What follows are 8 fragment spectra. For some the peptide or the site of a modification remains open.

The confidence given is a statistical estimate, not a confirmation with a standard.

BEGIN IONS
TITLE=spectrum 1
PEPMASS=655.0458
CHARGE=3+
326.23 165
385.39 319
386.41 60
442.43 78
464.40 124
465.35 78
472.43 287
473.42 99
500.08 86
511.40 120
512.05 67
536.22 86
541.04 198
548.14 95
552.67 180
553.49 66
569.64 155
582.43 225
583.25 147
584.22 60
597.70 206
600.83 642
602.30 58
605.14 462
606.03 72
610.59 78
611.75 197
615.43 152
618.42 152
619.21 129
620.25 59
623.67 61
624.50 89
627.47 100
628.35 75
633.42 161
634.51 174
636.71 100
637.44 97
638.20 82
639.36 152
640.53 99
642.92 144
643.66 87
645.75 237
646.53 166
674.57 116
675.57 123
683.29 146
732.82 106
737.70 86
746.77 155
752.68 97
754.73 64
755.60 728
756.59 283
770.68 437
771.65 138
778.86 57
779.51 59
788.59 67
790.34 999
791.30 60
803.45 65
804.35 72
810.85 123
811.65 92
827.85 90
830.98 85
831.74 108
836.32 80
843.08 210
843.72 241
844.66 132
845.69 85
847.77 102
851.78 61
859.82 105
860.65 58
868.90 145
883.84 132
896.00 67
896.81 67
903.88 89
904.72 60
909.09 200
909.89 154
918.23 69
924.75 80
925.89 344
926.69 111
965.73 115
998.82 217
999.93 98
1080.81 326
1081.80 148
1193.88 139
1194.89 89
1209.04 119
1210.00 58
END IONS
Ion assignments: y4 at 472.43, y7 at 770.68, y8 at 883.84, y9 at 998.82, y9^2+ at 500.08, y11^2+ at 605.14, y15^2+ at 790.34, y16^2+ at 847.77, b3 at 385.39, b4 at 442.43, b7 at 755.60, b9 at 965.73, b10 at 1080.81, b10^2+ at 541.04, b11 at 1193.88, b11^2+ at 597.70, b14^2+ at 746.77, b16^2+ at 851.78, b17^2+ at 909.09, y7-H2O or y14-H2O^2+ at 752.68, b3 M+1 at 386.41, y4 M+1 at 473.42, b7 M+1 at 756.59, y7 M+1 at 771.65, y9 M+1 at 999.93, b10 M+1 at 1081.80, b11 M+1 at 1194.89
Peptide candidates:
#1 RIN[Deamidated]GVDVPLDIIGKPLDK - 0.60

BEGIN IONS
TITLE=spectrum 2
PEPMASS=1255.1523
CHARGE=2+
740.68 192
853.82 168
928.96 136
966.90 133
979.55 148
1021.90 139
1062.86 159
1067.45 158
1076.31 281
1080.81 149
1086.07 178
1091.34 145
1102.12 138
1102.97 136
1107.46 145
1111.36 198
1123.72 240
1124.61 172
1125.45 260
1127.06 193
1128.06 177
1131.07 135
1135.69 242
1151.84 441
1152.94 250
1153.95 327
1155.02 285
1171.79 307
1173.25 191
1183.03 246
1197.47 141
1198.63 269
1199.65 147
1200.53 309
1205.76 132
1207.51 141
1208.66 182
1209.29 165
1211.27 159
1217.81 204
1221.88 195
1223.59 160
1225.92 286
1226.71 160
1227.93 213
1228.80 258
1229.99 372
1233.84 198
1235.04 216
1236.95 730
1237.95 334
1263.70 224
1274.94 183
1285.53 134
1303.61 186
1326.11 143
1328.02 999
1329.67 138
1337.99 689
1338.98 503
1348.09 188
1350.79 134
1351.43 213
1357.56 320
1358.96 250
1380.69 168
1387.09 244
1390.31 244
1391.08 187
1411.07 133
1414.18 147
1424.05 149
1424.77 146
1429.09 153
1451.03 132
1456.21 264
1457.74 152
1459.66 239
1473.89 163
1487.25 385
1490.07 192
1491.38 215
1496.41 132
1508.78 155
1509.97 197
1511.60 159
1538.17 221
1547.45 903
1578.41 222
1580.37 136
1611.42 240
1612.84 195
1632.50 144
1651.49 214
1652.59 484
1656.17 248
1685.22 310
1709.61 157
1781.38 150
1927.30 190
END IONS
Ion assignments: y6 at 740.68, y8 at 966.90, y9 at 1080.81, y10 at 1151.84, y12 at 1337.99, y13 at 1451.03, y17 at 1927.30, b10 at 1171.79, b11 at 1228.80, b13 at 1429.09, b15 at 1656.17, b10-H2O at 1153.95, y10 M+1 at 1152.94, b10-H2O M+1 at 1155.02, y12 M+1 at 1338.98
Peptide candidates:
#1 EEPLIFLESLGEANLLFLEGM[Oxidation]K at M+1 - 0.98
Theoretical neutral mass: 2507.2869 Da; Bond coverage: 9 of 21

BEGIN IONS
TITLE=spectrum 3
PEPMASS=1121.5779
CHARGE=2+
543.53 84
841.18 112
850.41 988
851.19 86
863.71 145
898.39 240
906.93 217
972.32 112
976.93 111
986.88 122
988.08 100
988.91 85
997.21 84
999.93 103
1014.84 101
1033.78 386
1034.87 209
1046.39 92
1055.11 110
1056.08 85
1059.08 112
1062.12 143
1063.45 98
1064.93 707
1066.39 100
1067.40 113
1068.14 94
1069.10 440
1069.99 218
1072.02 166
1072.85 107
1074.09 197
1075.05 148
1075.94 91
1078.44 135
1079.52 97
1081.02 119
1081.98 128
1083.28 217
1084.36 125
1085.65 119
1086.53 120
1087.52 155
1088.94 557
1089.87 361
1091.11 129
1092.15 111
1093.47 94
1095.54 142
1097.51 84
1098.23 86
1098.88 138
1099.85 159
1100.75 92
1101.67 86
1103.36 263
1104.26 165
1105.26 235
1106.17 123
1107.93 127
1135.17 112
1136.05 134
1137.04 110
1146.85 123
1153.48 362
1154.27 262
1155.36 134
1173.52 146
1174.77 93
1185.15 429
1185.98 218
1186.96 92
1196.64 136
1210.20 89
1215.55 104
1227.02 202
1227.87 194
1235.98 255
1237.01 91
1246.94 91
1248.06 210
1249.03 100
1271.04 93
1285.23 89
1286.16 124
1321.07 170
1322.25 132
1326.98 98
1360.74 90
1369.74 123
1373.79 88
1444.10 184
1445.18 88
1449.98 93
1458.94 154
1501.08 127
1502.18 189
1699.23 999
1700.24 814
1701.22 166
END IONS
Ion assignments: y9 at 863.71, y11 at 1033.78, y12 at 1146.85, y15 at 1444.10, y16 at 1501.08, y18 at 1699.23, y18^2+ at 850.41, y19^2+ at 906.93, y20^2+ at 999.93, b4 at 543.53, y10 or b9-H2O at 976.93, y13 or b12-H2O at 1248.06, y11 M+1 at 1034.87, y15 M+1 at 1445.18, y18 M+1 at 1700.24
Peptide candidates:
#1 ENWLPTGPVTIGITSGASTPDK at M+1 - 0.98
Theoretical neutral mass: 2240.1325 Da; Bond coverage: 8 of 21

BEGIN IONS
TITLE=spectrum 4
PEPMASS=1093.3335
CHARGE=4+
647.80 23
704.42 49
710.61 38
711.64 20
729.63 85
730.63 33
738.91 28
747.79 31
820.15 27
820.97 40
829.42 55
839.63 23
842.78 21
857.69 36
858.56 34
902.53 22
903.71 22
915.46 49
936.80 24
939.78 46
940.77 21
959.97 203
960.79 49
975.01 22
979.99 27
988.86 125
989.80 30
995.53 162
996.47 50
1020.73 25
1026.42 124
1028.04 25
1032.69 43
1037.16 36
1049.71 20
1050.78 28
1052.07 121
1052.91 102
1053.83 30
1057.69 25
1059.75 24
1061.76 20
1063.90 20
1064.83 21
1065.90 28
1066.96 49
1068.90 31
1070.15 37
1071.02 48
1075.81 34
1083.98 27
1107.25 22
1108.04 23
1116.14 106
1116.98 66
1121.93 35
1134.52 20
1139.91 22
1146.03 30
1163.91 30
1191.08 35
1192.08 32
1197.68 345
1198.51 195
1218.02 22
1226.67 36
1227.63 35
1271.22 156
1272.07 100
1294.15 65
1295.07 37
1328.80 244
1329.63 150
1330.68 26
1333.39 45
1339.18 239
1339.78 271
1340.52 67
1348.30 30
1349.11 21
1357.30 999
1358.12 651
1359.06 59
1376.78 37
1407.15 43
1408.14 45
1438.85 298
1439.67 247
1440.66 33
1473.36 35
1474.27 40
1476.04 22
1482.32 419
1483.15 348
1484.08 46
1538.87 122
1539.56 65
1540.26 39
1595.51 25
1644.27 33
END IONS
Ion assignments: y20^2+ at 995.53, y22^2+ at 1116.14, y23^2+ at 1197.68, y24^2+ at 1271.22, y25^2+ at 1328.80, y26^2+ at 1357.30, y27^2+ at 1438.85, y28^2+ at 1482.32, y29^2+ at 1538.87, y29^3+ at 1026.42, y37^3+ at 1339.18, b17^2+ or y28^3+ at 988.86
Peptide candidates:
#1 LLQPIKDQFPILSYGDFYQ[Deamidated]LAGVVAVEVTGGPEIPFHPGR at M+1 - 0.65

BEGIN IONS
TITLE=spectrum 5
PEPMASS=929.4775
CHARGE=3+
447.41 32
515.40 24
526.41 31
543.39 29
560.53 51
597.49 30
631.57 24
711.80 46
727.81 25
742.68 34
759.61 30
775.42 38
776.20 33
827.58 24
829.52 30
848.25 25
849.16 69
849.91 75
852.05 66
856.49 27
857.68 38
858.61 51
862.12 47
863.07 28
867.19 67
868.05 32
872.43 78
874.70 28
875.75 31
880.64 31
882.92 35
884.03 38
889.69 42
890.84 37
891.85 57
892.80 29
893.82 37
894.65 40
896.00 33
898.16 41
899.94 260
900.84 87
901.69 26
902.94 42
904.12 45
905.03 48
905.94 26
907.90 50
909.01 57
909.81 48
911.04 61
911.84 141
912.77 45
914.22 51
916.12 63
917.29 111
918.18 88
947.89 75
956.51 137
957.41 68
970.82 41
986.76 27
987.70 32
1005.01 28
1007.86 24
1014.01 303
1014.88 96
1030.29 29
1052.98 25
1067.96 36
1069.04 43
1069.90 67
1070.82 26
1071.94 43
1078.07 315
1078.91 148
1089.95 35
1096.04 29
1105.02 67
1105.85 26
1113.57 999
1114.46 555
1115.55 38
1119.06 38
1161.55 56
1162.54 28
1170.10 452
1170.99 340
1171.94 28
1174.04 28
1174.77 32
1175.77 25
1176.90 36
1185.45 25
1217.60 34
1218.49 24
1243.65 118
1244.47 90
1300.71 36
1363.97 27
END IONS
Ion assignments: y5 at 515.40, y17^2+ at 899.94, y18^2+ at 956.51, y19^2+ at 1014.01, y20^2+ at 1078.07, y21^2+ at 1113.57, y22^2+ at 1170.10, y23^2+ at 1243.65
Peptide candidates:
#1 ANNFIAQDITFQN[Deamidated]TAGAINHQAVAVR at M+1 - 0.75
#2 ANNFIAQDITFQNTAGAIN[Deamidated]HQAVAVR at M+1 - 0.05
#3 ANNFIAQDITFQ[Deamidated]NTAGAINHQAVAVR at M+1 - 0.05

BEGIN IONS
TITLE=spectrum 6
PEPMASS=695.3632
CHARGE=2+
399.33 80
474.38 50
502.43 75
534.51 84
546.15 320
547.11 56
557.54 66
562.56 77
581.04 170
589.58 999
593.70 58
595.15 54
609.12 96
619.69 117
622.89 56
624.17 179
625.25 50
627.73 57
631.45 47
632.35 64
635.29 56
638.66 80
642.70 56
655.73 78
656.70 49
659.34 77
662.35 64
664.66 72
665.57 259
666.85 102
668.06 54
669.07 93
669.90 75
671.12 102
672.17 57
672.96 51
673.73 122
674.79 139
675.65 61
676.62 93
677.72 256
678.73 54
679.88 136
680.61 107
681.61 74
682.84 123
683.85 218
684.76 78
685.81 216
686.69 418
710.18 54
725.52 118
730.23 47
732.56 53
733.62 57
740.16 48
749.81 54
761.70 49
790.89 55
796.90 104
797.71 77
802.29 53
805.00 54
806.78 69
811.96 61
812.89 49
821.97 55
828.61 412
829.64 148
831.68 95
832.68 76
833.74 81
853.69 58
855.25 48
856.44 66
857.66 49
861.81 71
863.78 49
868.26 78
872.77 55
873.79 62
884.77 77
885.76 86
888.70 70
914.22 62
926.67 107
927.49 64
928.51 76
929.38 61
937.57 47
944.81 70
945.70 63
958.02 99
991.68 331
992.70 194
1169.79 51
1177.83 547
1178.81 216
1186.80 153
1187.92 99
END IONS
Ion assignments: y5 at 502.43, y6 at 665.57, y7 at 828.61, y8 at 991.68, y9 at 1177.83, y9^2+ at 589.58, b3 at 399.33, b4 at 562.56, b5 at 725.52, b6 at 888.70, b9 at 1186.80, b9-NH3 at 1169.79, a4 at 534.51, precursor-H2O^2+ at 686.69, y7 M+1 at 829.64, y8 M+1 at 992.70, y9 M+1 at 1178.81, b9 M+1 at 1187.92
Peptide candidates:
#1 LVWYYYNAIGK - 0.99
Theoretical neutral mass: 1388.7129 Da; Error: -0.7 ppm; Bond coverage: 6 of 10

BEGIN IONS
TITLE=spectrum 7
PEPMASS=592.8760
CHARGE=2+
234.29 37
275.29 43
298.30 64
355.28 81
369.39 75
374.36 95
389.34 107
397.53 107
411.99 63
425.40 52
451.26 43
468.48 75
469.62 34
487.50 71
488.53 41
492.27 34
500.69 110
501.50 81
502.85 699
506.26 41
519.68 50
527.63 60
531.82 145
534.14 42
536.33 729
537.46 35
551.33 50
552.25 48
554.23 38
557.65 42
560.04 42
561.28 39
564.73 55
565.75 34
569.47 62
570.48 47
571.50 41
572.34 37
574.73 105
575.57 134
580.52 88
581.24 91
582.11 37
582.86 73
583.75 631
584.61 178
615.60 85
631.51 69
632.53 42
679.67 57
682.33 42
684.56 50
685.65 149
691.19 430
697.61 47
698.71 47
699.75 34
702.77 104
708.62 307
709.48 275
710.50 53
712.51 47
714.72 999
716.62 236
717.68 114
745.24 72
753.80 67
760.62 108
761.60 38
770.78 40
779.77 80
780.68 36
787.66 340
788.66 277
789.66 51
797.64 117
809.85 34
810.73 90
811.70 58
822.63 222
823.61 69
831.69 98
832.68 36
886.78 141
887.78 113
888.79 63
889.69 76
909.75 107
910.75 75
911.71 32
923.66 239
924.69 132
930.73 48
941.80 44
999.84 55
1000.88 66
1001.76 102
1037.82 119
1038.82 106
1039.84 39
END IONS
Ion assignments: y2 at 275.29, y3 at 374.36, y4 at 487.50, y5 at 615.60, y6 at 716.62, y7 at 787.66, y8 at 886.78, y9 at 999.84, y9^2+ at 500.69, y10^2+ at 536.33, b3 at 298.30, b4 at 397.53, b5 at 468.48, b6 at 569.47, b7 at 697.61, b8 at 810.73, b9 at 909.75, b10 at 1037.82, b7-H2O at 679.67, a4 at 369.39, precursor-H2O^2+ at 583.75, y6 M+1 at 717.68, b8 M+1 at 811.70, b9 M+1 at 910.75
Peptide candidates:
#1 LALVATQLVQK at M+1 - 0.99
Theoretical neutral mass: 1182.7336 Da; Bond coverage: 10 of 10

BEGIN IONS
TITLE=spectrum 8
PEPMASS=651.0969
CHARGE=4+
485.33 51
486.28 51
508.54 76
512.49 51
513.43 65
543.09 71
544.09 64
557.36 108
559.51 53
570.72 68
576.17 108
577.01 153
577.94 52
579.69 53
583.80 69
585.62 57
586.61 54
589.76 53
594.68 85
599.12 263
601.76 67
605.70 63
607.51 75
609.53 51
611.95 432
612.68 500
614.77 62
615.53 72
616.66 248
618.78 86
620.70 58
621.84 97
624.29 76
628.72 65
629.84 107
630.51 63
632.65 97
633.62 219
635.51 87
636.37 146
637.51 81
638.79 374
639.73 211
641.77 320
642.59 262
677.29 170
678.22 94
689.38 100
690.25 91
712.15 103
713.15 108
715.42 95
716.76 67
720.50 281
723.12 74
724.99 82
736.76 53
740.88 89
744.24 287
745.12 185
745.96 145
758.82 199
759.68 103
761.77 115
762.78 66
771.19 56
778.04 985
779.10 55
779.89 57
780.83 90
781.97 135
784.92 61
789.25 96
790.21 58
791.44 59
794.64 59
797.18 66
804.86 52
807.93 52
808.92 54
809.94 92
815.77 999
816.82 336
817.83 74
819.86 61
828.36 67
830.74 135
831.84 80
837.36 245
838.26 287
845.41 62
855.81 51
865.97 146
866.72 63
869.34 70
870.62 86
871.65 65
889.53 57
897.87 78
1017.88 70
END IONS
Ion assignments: y12^2+ at 612.68, y15^2+ at 815.77
Peptide candidates:
#1 YPHGLSSQVDYEAELAVIIGKPGR at M+2 - 0.98
Theoretical neutral mass: 2598.3442 Da; Bond coverage: 2 of 23

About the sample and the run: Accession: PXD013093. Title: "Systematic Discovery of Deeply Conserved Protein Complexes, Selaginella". The sample was sourced from Selaginella moellendorffii. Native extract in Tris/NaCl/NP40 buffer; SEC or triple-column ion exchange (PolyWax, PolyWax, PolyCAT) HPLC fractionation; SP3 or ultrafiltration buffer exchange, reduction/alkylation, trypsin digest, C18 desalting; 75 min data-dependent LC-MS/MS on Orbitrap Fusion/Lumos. Enzyme used for proteolysis: trypsin. MS instrument: Orbitrap Fusion Lumos. Fragments were measured at unit resolution, so match them within 0.5 m/z.